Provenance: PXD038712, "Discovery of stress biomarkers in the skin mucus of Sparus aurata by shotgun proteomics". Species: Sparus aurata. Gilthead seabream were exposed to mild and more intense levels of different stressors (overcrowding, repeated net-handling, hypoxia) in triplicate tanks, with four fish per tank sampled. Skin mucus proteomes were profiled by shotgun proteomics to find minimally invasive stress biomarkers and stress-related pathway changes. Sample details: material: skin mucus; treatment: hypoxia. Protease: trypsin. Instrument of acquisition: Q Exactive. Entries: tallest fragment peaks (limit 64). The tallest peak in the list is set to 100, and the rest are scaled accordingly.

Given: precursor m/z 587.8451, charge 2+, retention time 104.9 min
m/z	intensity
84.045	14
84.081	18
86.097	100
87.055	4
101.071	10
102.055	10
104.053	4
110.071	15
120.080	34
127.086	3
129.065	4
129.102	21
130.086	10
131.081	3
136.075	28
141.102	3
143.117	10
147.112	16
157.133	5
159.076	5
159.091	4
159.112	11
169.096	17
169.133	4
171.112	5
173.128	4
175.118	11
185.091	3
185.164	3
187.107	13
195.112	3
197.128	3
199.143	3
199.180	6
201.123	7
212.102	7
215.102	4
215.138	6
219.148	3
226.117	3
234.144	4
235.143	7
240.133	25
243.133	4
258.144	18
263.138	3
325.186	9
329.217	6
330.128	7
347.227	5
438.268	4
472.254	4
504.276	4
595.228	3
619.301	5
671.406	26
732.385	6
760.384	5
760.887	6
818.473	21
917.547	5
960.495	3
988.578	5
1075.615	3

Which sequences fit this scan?
VSAVFPNILSK
ID confidence: confident, 99%

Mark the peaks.
immonium K-NH3 (84.081), immonium L/I (86.097), immonium N (87.055), immonium F (120.080), y1-H2O (129.102), y1-NH3 (130.086), internal SA-CO (131.081), internal AV-CO (143.117), y1 (147.112), internal SA (159.076), a2 (159.112), b2-H2O (169.096), internal AV (171.112), internal LS-CO (173.128), b2 (187.107), internal LS (201.123), internal PN (212.102), y2 (234.144), b3-H2O (240.133), b3 (258.144), internal PNI (325.186), y3-H2O (329.217), y3 (347.227), internal PNIL (438.268), internal FPNI (472.254), b5 (504.276), y6 (671.406), y7 (818.473), y8 (917.547), y9 (988.578), y10 (1075.615)